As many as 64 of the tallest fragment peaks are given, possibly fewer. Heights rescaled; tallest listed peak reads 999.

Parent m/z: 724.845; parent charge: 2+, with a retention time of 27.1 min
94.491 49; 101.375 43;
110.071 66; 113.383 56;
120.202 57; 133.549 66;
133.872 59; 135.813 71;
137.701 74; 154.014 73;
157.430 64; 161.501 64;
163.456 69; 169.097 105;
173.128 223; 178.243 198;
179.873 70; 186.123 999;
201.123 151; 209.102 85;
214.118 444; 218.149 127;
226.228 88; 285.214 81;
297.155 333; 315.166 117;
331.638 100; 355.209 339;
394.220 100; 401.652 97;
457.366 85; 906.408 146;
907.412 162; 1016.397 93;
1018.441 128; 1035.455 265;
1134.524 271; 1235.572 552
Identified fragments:
218.15,y2 +AK
355.21,y3 +H
906.41,y7
1035.46,y8 +E
1134.52,y9 +V
1235.57,y10 +T
214.12,b2 +NV
315.17,b3 +T
201.12,y2-NH3
297.16,b3-H2O
186.12,a2
209.10,internal HA
110.07,imm H
907.41,y7 13C
First choice: NVTVEDC[+57.0215]YIHAK, secure
PTMs: carbamidomethylation on C7
Calculated mass: 1447.6766 Da
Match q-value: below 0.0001
Neutral mass: 1447.675 Da
Stretches of unproven order: N1-V2, D6-I9, A11-K12

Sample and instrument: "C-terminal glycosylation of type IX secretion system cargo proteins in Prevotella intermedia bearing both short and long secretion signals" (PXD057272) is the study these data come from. Material from Prevotella intermedia ATCC 25611 = DSM 20706 was analysed. The sample: strain: ATCC 25611; medium: brain-heart infusion and tryptic soy broth with hemin, vitamin K and cysteine; time: 24 h growth. Proteins were cut into peptides with trypsin. Note that the instrument was Orbitrap Fusion Lumos.